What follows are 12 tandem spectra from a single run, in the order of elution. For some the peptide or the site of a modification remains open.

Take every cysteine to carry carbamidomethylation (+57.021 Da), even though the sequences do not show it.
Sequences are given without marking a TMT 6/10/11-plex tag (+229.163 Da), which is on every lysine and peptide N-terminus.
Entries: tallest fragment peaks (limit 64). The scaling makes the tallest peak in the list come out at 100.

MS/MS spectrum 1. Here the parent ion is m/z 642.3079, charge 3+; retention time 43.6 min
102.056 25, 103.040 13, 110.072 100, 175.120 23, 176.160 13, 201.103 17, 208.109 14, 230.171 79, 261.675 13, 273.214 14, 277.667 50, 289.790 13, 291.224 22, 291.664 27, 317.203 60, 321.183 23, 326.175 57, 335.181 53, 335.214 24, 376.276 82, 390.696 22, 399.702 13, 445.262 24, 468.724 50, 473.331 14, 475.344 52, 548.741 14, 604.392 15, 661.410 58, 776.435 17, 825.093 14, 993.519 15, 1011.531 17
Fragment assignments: 102.06 [imm. E], 110.07 [imm. H], 230.17 [tag ion], 291.66 [b3++], 326.18 [b4-H3PO4++], 376.28 [y1+], 390.70 [b5-H3PO4++], 445.26 [b2+], 475.34 [y2+], 604.39 [y3+], 661.41 [y4+], 776.44 [y5+]
Proposed peptide: QSHS(+79.97)ESSPDGEVK
Certainty: 0.40
Alternative assignments: QSHSESS(+79.97)PDGEVK (confidence 0.40); QSHSES(+79.97)SPDGEVK (confidence 0.20)
Localization is not certain.

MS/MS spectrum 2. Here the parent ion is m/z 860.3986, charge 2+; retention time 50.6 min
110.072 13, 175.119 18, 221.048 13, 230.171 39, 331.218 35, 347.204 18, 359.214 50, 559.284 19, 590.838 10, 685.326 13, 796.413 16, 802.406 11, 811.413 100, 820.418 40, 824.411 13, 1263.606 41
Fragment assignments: 110.07 [imm. H], 175.12 [y1+], 230.17 [tag ion], 331.22 [a1+], 347.20 [y3+], 359.21 [b1+], 559.28 [y5+], 685.33 [y7-H3PO4+], 796.41 [a6+], 811.41 [prec-H3PO4++], 824.41 [b6+], 1263.61 [y13-H3PO4+]
Proposed peptide: EPGSSHLGS(+79.97)PDTAR
Certainty: 0.90
Alternative assignments: none

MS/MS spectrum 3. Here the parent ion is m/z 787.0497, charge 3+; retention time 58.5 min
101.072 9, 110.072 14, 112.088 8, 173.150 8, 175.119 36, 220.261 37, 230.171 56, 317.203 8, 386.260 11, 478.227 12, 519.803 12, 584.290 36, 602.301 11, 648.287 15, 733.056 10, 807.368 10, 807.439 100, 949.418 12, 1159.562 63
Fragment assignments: 112.09 [imm. R-NH3], 175.12 [y1+], 230.17 [tag ion], 317.20 [b1+], 478.23 [y4+], 648.29 [b4-H3PO4+], 807.44 [y13++], 949.42 [y9+], 1159.56 [y11+]
Proposed peptide: SM(+15.99)S(+79.97)DPKPLSPTADESSR
Certainty: 0.80
Alternative assignments: S(+79.97)M(+15.99)SDPKPLSPTADESSR (confidence 0.10)
Localization is not certain.

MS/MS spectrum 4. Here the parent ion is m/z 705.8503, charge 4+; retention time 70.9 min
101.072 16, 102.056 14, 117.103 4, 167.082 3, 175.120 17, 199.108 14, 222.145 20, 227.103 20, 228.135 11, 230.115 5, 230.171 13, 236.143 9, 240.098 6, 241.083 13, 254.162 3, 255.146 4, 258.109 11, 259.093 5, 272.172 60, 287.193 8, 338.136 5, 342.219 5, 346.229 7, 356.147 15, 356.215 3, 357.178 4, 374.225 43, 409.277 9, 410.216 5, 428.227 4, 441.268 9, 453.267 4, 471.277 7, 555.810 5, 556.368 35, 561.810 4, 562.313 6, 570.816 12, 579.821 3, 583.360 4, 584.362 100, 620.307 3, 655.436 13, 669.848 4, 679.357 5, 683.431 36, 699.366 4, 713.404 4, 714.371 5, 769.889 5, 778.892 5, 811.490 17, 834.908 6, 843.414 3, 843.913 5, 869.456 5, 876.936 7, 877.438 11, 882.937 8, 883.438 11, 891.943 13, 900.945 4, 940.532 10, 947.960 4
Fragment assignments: 101.07 [imm. Q], 102.06 [imm. E], 175.12 [y1+], 199.11 [int. EP-CO], 227.10 [int. EP], 228.14 [int. VQ], 230.12 [int. QE-CO], 230.17 [tag ion], 240.10 [int. QE-H2O], 241.08 [int. EE-H2O], 254.16 [y2-H2O+], 255.15 [y2-NH3+], 258.11 [int. QE], 259.09 [int. EE], 272.17 [y2+], 287.19 [b1+], 338.14 [int. EPE-H2O], 346.23 [a2+], 356.15 [int. EPE], 356.22 [b2-H2O+], 357.18 [int. VQE], 374.23 [b2+], 428.23 [y4-H3PO4+], 453.27 [b3-H2O+], 471.28 [b3+], 556.37 [a4+], 570.82 [y8-H3PO4++], 584.36 [b4+], 655.44 [a5+], 683.43 [b5+], 713.40 [int. EPKE], 714.37 [y11-H3PO4++], 778.89 [y12-H3PO4++], 811.49 [b6+], 843.41 [y13-H3PO4++], 843.91 [y13-H3PO4++ 13C], 891.94 [y14-H3PO4++], 940.53 [b7+]
Proposed peptide: GSPIVQEPEEASEPKEESS(+79.97)PR
Certainty: 0.85
Alternative assignments: GSPIVQEPEEASEPKEES(+79.97)SPR (confidence 0.10)
Localization is not certain.

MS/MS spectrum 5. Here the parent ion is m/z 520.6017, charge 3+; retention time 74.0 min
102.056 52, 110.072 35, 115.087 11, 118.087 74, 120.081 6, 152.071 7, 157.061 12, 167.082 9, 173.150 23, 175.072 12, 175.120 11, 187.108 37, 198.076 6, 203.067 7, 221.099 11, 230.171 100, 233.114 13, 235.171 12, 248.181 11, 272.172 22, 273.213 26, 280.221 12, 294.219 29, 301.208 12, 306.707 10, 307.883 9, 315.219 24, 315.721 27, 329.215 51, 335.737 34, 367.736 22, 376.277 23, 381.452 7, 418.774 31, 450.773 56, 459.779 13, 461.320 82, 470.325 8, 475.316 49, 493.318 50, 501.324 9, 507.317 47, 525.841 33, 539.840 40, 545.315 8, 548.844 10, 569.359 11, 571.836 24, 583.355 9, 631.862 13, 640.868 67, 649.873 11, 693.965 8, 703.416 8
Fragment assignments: 102.06 [imm. E], 118.09 [y1+], 230.17 [tag ion], 233.11 [y2+], 294.22 [b1++], 367.74 [b2++], 450.77 [b4-H3PO4++], 507.32 [b5-H3PO4++], 571.84 [b6-H3PO4++]
Proposed peptide: KM(+15.99)PS(+79.97)IESDV
Certainty: 0.95
Alternative assignments: none

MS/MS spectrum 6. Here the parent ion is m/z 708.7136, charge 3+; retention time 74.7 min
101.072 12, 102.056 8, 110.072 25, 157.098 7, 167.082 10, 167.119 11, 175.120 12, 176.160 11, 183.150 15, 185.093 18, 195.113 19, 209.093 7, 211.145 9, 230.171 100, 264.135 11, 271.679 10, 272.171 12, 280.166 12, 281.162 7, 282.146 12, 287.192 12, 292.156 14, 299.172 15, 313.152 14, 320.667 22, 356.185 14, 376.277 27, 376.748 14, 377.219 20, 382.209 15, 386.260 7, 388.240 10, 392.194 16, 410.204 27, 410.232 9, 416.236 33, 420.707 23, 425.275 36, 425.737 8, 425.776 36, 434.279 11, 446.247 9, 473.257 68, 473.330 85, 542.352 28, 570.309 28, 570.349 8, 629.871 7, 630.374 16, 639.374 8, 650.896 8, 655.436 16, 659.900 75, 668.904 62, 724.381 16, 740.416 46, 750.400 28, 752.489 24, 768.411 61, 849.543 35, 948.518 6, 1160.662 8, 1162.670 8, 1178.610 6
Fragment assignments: 101.07 [imm. Q], 102.06 [imm. E], 157.10 [int. PS-CO], 167.08 [int. PS-H2O], 167.12 [int. PP-CO], 183.15 [int. PL-CO], 185.09 [int. PS], 195.11 [int. PP], 211.15 [int. PL], 230.17 [tag ion], 264.14 [int. PPS-H2O], 271.68 [y3-H3PO4++], 282.15 [int. PPS], 287.19 [b1+], 313.15 [int. PSQ], 320.67 [y3++], 376.28 [y1+], 376.75 [y5-H3PO4++], 388.24 [a2+], 410.20 [int. PPSQ], 416.24 [b2+], 425.28 [y6-H3PO4++], 425.74 [y5++], 425.78 [y6-H3PO4++ 13C], 473.26 [b3+], 473.33 [y2+], 542.35 [y3-H3PO4+], 570.31 [b4+], 629.87 [y10-H3PO4++], 655.44 [y4-H3PO4+], 740.42 [a6+], 750.40 [b6-H2O+], 752.49 [y5-H3PO4+], 768.41 [b6+], 849.54 [y6-H3PO4+]
Proposed peptide: GEGPPTPPSQPPLS(+79.97)PK
Certainty: 0.99
Alternative assignments: none

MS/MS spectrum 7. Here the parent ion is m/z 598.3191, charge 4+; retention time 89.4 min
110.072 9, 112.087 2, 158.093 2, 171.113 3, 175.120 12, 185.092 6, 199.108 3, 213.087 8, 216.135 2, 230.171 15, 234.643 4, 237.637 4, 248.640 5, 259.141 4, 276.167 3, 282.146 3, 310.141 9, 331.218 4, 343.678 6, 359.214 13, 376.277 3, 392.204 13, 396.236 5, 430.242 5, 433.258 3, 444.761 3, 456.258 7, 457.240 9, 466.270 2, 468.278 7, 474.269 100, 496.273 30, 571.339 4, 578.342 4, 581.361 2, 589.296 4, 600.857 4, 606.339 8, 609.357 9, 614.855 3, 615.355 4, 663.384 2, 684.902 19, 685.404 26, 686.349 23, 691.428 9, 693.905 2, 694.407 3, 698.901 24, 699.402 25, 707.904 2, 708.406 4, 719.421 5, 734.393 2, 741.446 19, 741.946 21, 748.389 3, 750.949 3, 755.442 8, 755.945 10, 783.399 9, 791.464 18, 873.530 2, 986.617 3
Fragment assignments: 110.07 [imm. H], 112.09 [imm. R-NH3], 158.09 [y1-NH3+], 171.11 [int. PT-CO], 175.12 [y1+], 185.09 [int. SP], 199.11 [int. PT], 213.09 [int. PD], 230.17 [tag ion], 237.64 [y4++], 248.64 [b2++], 259.14 [y2-NH3+], 276.17 [y2+], 310.14 [int. PPD], 331.22 [a1+], 343.68 [y6++], 359.21 [b1+], 392.20 [y7++], 396.24 [b5-H3PO4++], 444.76 [b6-H3PO4++], 456.26 [y4-H2O+], 457.24 [y4-NH3+], 468.28 [a2+], 474.27 [y4+], 496.27 [b2+], 571.34 [b8-H3PO4++], 581.36 [a3+], 589.30 [y5+], 606.34 [int. PPRSPA], 609.36 [b3+], 614.86 [b9-H3PO4++], 615.36 [b9-H3PO4++ 13C], 663.38 [b10-H3PO4++], 686.35 [y6+], 698.90 [b11-H3PO4++], 699.40 [b11-H3PO4++ 13C], 755.44 [b12-H3PO4++], 755.95 [b12-H3PO4++ 13C], 783.40 [y7+], 791.46 [b5-H3PO4+]
Proposed peptide: EHLLS(+79.97)PPRSPALPPDPTTR
Certainty: 0.99
Alternative assignments: none

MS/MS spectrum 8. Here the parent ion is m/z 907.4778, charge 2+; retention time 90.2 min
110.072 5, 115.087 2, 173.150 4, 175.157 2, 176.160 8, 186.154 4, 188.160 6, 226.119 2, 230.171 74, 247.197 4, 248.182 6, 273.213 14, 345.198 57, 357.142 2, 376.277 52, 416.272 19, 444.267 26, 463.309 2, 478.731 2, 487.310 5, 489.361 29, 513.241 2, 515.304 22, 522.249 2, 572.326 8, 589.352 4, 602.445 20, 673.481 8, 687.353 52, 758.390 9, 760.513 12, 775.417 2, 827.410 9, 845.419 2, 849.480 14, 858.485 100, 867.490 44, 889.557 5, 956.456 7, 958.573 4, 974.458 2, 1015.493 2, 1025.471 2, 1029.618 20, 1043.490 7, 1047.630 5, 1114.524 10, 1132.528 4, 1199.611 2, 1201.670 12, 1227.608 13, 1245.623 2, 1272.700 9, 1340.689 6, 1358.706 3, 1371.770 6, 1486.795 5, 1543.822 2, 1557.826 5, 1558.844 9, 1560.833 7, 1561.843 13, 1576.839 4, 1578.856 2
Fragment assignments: 230.17 [tag ion], 345.20 [b1+], 376.28 [y1+], 416.27 [a2+], 444.27 [b2+], 487.31 [a3+], 489.36 [y2+], 515.30 [b3+], 572.33 [b4+], 602.45 [y3+], 673.48 [y4+], 687.35 [b5+], 758.39 [b6+], 760.51 [y5+], 827.41 [b7-H3PO4+], 858.49 [prec-H3PO4++], 889.56 [y6+], 956.46 [b8-H3PO4+], 958.57 [y7-H3PO4+], 1029.62 [y8-H3PO4+], 1043.49 [b9-H3PO4+], 1114.52 [b10-H3PO4+], 1201.67 [y10-H3PO4+], 1227.61 [b11-H3PO4+], 1272.70 [y11-H3PO4+], 1340.69 [b12-H3PO4+], 1371.77 [y12-H3PO4+]
Proposed peptide: DVAGDAS(+79.97)ESALLK
Certainty: 0.98
Alternative assignments: none

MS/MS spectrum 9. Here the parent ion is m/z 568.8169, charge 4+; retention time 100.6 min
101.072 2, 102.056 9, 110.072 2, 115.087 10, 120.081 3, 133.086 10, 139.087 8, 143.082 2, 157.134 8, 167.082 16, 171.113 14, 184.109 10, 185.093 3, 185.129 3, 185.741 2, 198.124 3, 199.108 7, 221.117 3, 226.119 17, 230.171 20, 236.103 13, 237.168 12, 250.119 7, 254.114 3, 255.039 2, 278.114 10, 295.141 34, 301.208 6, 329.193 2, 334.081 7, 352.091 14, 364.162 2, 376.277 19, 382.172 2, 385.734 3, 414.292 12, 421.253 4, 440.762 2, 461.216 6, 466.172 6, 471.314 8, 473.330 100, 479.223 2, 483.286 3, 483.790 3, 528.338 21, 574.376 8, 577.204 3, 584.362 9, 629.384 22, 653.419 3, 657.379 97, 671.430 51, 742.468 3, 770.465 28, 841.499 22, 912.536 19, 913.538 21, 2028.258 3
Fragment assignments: 101.07 [imm. Q], 102.06 [imm. E], 115.09 [int. AA-CO], 143.08 [int. AA], 157.13 [int. LA-CO], 167.08 [int. PS-H2O], 171.11 [int. LG], 185.09 [int. PS], 185.13 [int. LA], 198.12 [int. PQ-CO], 199.11 [int. PT], 226.12 [int. PQ], 230.17 [tag ion], 237.17 [y2++], 255.04 [int. SS(+79.97)], 301.21 [b1+], 334.08 [int. PSS(+79.97)-H2O], 352.09 [int. PSS(+79.97)], 376.28 [y1+], 414.29 [b2+], 471.31 [b3+], 473.33 [y2+], 483.29 [y7-H3PO4++], 483.79 [y7-H3PO4++ 13C], 528.34 [b4+], 574.38 [y3+], 577.20 [int. PSS(+79.97)PQ], 629.38 [a5+], 653.42 [y4-H2O+], 657.38 [b5+], 671.43 [y4+], 742.47 [a6+], 770.47 [b6+], 841.50 [b7+], 912.54 [b8+], 913.54 [b8+ 13C]
Proposed peptide: ALGGELAAIPSS(+79.97)PQPTPK
Certainty: 0.95
Alternative assignments: none

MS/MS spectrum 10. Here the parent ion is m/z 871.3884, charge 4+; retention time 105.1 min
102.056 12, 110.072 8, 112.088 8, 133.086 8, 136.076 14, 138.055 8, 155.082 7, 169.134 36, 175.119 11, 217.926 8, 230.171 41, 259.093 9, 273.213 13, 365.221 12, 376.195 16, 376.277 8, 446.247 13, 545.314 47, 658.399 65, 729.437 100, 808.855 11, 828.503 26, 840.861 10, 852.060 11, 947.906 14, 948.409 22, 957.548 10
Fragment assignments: 102.06 [imm. E], 112.09 [imm. R-NH3], 136.08 [imm. Y], 155.08 [int. GP], 175.12 [y1+], 230.17 [tag ion], 259.09 [int. EE], 446.25 [b2+], 545.31 [b3+], 658.40 [b4+], 729.44 [b5+], 828.50 [b6+], 840.86 [y15-H3PO4++], 957.55 [b7+]
Proposed peptide: SEVIAVEESGPVYDS(+79.97)EDELEESRGTM(+15.99)GSR
Certainty: 0.25
Alternative assignments: SEVIAVEESGPVYDSEDELEES(+79.97)RGTM(+15.99)GSR (confidence 0.20); SEVIAVEESGPVYDSEDELEESRGTM(+15.99)GS(+79.97)R (confidence 0.20); SEVIAVEESGPVYDSEDELEESRGT(+79.97)M(+15.99)GSR (confidence 0.10); none of these (confidence 0.25)
Localization is not certain.

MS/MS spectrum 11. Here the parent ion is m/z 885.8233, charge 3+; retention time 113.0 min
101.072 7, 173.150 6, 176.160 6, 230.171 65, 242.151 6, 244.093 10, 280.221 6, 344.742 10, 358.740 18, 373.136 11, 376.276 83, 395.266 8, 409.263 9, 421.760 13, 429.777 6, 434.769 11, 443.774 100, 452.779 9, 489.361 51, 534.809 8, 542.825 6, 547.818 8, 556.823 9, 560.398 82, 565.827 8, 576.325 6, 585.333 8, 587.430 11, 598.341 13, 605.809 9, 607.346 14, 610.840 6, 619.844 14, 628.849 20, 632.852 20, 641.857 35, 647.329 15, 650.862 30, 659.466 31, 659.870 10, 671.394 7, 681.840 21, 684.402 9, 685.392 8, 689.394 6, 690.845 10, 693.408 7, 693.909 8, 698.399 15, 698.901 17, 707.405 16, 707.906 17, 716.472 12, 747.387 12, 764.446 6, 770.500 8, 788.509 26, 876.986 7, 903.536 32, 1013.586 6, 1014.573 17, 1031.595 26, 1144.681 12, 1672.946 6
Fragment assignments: 101.07 [imm. Q], 230.17 [tag ion], 242.15 [int. IQ], 244.09 [int. QD], 358.74 [b2++], 373.14 [int. QDE], 376.28 [y1+], 409.26 [b3++], 443.77 [b4-H3PO4++], 489.36 [y2+], 556.82 [b6-H3PO4++], 560.40 [y3+], 587.43 [b1+], 605.81 [b6++], 607.35 [b7-H3PO4++], 647.33 [b7-H2O++], 650.86 [b8-H3PO4++], 659.47 [y4+], 690.85 [b8-H2O++], 707.41 [b9-H3PO4++], 707.91 [b9-H3PO4++ 13C], 716.47 [b2+], 747.39 [b9-H2O++], 770.50 [y5-H2O+], 788.51 [y5+], 903.54 [y6+], 1013.59 [y7-H2O+], 1014.57 [y7-NH3+], 1031.60 [y7+], 1144.68 [y8+]
Proposed peptide: KETS(+79.97)PETSLIQDEVALK
Certainty: 0.98
Alternative assignments: none

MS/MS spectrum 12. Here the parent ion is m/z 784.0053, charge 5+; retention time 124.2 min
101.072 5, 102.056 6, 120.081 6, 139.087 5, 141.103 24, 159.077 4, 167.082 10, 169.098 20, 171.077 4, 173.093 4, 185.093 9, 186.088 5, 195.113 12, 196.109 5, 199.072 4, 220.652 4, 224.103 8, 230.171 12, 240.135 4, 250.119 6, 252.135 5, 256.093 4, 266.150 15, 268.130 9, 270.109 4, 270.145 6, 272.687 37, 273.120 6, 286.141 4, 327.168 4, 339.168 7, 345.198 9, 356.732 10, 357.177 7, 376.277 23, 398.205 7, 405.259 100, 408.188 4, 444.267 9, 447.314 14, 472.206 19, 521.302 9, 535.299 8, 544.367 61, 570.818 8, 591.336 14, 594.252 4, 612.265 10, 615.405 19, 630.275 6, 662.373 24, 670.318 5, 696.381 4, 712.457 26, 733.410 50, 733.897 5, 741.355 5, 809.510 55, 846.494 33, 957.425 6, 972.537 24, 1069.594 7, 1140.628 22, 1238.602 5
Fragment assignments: 101.07 [imm. Q], 102.06 [imm. E], 120.08 [imm. F], 141.10 [int. PA-CO], 159.08 [int. TG], 167.08 [int. PS-H2O], 169.10 [int. PA], 173.09 [int. AT], 185.09 [int. PS], 186.09 [int. GQ], 195.11 [int. PP], 230.17 [tag ion], 240.14 [int. APA], 252.14 [int. PAT-H2O], 266.15 [int. PAP], 268.13 [int. PST-H2O], 270.15 [int. PAT], 272.69 [y3++], 273.12 [int. SGQ], 286.14 [int. PST], 327.17 [int. PATG], 345.20 [b1+], 356.73 [y5++], 357.18 [int. APST], 376.28 [y1+], 398.21 [int. PATGA], 405.26 [y6++], 444.27 [b2+], 447.31 [y2+], 472.21 [int. PSTAD], 544.37 [y3+], 591.34 [b3+], 615.41 [y4+], 662.37 [b4+], 712.46 [y5+], 733.41 [b5+], 809.51 [y6+], 846.49 [b6+], 972.54 [b8-H3PO4+], 1069.59 [b9-H3PO4+], 1140.63 [b10-H3PO4+], 1238.60 [b10+]
Proposed peptide: DVFAALGS(+79.97)PAPATGASGQASELAPSTADSAVPPAPAK
Certainty: 0.90
Alternative assignments: none

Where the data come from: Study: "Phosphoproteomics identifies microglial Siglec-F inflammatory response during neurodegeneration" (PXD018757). The sample material stems from Mus musculus. Phosphoproteomics of mouse models of neurodegeneration (CK-p25, 5XFAD, Tau P301S) in hippocampus and cortex, compared with wild-type or control mice. TMT-multiplexed peptides were enriched for phosphotyrosine, MAPK/CDK substrate motifs or global phosphopeptides. Sample conditions: method: TMT labelled, phosphopeptide enrichment, LC-MS/MS. Protein digestion was performed with trypsin. Fragmentation technique: HCD.